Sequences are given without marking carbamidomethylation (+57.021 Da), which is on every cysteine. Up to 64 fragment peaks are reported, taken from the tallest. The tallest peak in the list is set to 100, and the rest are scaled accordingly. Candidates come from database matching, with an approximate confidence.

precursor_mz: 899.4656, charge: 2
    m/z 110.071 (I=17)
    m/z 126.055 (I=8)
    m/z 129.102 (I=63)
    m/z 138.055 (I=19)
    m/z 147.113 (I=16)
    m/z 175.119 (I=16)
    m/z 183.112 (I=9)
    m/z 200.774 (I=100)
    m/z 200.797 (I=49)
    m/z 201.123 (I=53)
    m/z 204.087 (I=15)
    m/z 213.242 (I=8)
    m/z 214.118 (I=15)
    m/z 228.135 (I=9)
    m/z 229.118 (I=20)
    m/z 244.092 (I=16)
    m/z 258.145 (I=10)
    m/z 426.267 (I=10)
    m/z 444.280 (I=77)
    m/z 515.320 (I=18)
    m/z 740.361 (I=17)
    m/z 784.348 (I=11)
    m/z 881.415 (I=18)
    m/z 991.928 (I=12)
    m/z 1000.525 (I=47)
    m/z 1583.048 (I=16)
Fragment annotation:
147.11 → y1
444.28 → y4
515.32 → y5
1000.53 → y9
229.12 → b2
129.10 → y1-H2O
426.27 → y4-H2O
201.12 → a2
Best candidate: EVVNENIENLEAPTVK - 90%
Mods: none | Calculated monoisotopic mass: 1796.9156 Da | Mass error: +0.6 ppm | Intensity explained: 45% | Protein: Uncharacterized protein LOC727239 (LOC727239, A0A7M7ML58)

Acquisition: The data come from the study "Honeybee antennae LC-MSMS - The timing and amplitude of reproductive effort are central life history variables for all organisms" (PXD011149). This sample is of Apis mellifera origin. The enzyme used for digestion was trypsin. Acquisition was done on Q Exactive.